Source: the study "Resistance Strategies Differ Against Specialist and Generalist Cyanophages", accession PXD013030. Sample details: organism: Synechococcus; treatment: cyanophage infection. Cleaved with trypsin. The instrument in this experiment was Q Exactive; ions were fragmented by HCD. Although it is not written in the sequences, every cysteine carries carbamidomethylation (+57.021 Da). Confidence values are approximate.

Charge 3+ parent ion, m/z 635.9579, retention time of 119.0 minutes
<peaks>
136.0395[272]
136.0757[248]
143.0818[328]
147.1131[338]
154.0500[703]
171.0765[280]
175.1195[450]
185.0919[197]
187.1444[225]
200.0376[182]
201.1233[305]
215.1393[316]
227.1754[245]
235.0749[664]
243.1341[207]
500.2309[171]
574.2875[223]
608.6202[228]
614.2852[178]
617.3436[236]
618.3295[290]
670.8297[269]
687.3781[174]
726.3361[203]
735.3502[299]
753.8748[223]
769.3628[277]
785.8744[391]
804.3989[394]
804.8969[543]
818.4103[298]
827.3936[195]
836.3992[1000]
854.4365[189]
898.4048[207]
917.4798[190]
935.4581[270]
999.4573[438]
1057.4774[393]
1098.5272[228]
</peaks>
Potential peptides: {"SM(ox)TTELEVTEGM(ox)RFDK": "99%"}
Calculated mass: 1904.8496 Da
Error: +1.2 ppm
Cleavages seen: 10 of 15
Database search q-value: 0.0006
Observed mass: 1904.852 Da
Stretches of unproven order: S1-M2, G11-D15
Fragment assignments:
y(1)	147.1131
b(2)-64	171.0765
b(2)	235.0749
y(8)^2	500.2309
y(10)^2	614.2852
y(11)^2	670.8297
y(12)^2	735.3502
y(13)-64^2	753.8748
y(6)	769.3628
y(13)^2	785.8744
y(14)-64^2	804.3989
y(14)-64^2 isotope	804.8969
y(14)-18^2	827.3936
y(14)^2	836.3992
y(7)	898.4048
y(8)-64	935.4581
y(8)	999.4573
y(9)	1098.5272